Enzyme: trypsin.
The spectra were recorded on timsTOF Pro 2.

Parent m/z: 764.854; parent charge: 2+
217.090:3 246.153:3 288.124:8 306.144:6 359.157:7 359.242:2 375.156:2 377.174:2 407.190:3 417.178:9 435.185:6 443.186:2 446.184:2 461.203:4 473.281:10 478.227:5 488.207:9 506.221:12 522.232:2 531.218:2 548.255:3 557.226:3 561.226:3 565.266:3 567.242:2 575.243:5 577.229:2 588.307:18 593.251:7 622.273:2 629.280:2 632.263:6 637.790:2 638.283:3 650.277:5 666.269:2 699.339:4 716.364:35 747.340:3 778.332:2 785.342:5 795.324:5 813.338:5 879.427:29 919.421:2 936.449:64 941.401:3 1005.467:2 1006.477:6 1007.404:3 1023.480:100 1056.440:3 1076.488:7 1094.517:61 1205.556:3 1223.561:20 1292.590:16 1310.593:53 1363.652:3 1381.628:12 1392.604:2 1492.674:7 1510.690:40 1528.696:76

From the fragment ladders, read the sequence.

Charge 2+ and m/z 764.854 put the neutral mass of the precursor at 1527.693 Da.

y series, C-terminal residue first, counted from water plus a proton (19.018):
y2 246.153: +227.135 = a gap (could be A + R, or L/I + N, or Q + V, in either order)
y3 359.242: +113.089 = L/I
y4 473.281: +114.039 = N
y5 588.307: +115.026 = D
y6 716.364: +128.057 = Q
y7 879.427: +163.063 = Y
y8 936.449: +57.022 = G
y9 1023.480: +87.031 = S
y10 1094.517: +71.037 = A
y11 1223.561: +129.044 = E
y12 1310.593: +87.032 = S
y13 1381.628: +71.035 = A
Delta mass, final y ion to intact peptide (MH+): 147.07 = F

b series, read from the N-terminus, starting from a proton (1.007):
b ion 306.144: +305.137 = a stretch of undetermined residues
b ion 435.185: +129.041 = E
b ion 506.221: +71.036 = A
b ion 593.251: +87.030 = S
b ion 650.277: +57.026 = G
b ion 813.338: +163.061 = Y
b ion 941.401: +128.063 = Q

That gives FASEASGYQDNL(227.135 Da); these steps do not settle the rest. Leu and Ile weigh the same, so both are written L.

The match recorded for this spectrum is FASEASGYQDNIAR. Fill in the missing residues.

- AR: calculated 227.138, observed 227.135
Whole peptide: calculated 1527.695 Da, measured 1527.693.

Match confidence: 99%
Peak annotations: 246.153 -> y2, 306.144 -> b3, 359.157 -> int ASEA, 359.242 -> y3, 407.190 -> a4, 417.178 -> b4-18, 435.185 -> b4, 473.281 -> y4, 478.227 -> a5, 488.207 -> b5-18, 506.221 -> b5, 575.243 -> b6-18, 588.307 -> y5, 593.251 -> b6, 632.263 -> b7-18, 650.277 -> b7, 699.339 -> y6-17, 716.364 -> y6, 785.342 -> a8, 795.324 -> b8-18, 813.338 -> b8, 879.427 -> y7, 919.421 -> y8-17, 936.449 -> y8, 941.401 -> b9, 1005.467 -> y9-18, 1023.480 -> y9, 1094.517 -> y10, 1205.556 -> y11-18, 1223.561 -> y11, 1292.590 -> y12-18, 1310.593 -> y12, 1381.628 -> y13, 1528.696 -> prec